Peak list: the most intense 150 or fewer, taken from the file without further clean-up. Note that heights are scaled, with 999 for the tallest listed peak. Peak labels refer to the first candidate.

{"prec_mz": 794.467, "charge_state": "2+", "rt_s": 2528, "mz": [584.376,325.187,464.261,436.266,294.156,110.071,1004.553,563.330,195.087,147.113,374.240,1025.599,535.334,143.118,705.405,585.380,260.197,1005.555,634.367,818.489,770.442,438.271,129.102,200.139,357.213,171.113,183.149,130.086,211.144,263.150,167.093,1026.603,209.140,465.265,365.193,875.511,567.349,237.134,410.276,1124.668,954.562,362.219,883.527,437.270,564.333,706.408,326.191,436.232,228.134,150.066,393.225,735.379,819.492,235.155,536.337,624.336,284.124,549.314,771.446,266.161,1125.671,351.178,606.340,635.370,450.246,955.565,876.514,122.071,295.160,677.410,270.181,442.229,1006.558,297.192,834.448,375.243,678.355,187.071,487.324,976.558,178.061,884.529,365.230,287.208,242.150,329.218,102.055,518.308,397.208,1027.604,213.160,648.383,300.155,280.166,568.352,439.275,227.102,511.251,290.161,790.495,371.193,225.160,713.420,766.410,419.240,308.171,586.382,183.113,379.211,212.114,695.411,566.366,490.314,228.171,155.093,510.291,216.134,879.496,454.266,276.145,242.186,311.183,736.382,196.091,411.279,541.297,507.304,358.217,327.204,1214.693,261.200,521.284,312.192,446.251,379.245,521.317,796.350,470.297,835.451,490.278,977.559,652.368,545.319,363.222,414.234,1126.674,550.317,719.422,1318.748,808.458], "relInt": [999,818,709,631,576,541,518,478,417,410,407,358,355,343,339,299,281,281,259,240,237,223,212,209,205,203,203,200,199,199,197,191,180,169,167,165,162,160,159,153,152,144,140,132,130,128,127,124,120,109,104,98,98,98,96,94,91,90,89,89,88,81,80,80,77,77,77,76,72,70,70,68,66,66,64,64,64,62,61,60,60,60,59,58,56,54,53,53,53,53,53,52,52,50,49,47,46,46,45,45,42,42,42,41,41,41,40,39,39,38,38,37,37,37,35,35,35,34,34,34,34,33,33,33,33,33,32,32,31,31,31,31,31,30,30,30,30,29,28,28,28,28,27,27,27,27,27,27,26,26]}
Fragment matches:
102.055: immonium E
110.071: immonium H
129.102: y1-H2O
130.086: y1-NH3
143.118: a2
147.113: y1
167.093: internal GH-CO
171.113: b2
183.149: internal PL-CO
187.071: internal GE
195.087: internal GH
196.091: internal GH isotope
200.139: internal LN-CO
209.140: internal HV-CO
211.144: internal PL
213.160: internal IV
227.102: internal EP
228.134: internal LN
237.134: internal HV
242.150: internal VAA
242.186: a3
260.197: y2
261.200: y2 isotope
270.181: b3
284.124: internal GEP
294.156: internal VGH
295.160: internal VGH isotope
300.155: internal LGE
308.171: internal HVA
325.187: internal PLN
326.191: internal PLN isotope
327.204: b4
357.213: y3-NH3
358.217: y3-NH3 isotope
365.193: internal GHVA
371.193: internal ALGE
374.240: y3
375.243: y3 isotope
379.211: internal HVAA
393.225: internal VGHV
397.208: internal LGEP
436.266: a5
437.270: a5 isotope
438.271: internal PLNI
439.275: internal PLNI isotope
446.251: b5-H2O
464.261: b5
465.265: b5 isotope
470.297: y4-NH3
487.324: y4
535.334: a6
536.337: a6 isotope
545.319: b6-H2O
563.330: b6
564.333: b6 isotope
567.349: y5-NH3
568.352: y5-NH3 isotope
584.376: y5
585.380: y5 isotope
586.382: y5 2nd isotope
634.367: b7
635.370: b7 isotope
677.410: a8
695.411: y6-H2O
705.405: b8
706.408: b8 isotope
713.420: y6
770.442: y7
771.446: y7 isotope
790.495: a9
818.489: b9
819.492: b9 isotope
875.511: b10
876.514: b10 isotope
883.527: y8
884.529: y8 isotope
954.562: y9
955.565: y9 isotope
976.558: a11
977.559: a11 isotope
1004.553: b11
1005.555: b11 isotope
1006.558: b11 2nd isotope
1025.599: y10
1026.603: y10 isotope
1027.604: y10 2nd isotope
1124.668: y11
1125.671: y11 isotope
1126.674: y11 2nd isotope
1214.693: b13
1318.748: y13
Proposed peptides:
  GIVGHVAALGEPLNIK (very strong)
Chemical formula: C72H122N20O20
Monoisotopic mass: 1586.9144 Da
Protein match: cGMP-specific 3',5'-cyclic phosphodiesterase (PDE5A, O76074)
Order not fixed by the main ion series: G1-I2

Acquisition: Sampled organism(s): Homo sapiens. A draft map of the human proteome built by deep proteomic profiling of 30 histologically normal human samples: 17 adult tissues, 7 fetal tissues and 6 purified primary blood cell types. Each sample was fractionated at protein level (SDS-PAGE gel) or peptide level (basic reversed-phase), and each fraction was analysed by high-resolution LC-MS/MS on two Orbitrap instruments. Sample conditions: clinical group: histologically normal; time: adult; material: platelets; extract: basic reversed-phase peptide fractionation; method: basic reversed-phase fractionation, LTQ Orbitrap Velos; fraction: 01. The protease used was trypsin. Fragmentation was done with HCD.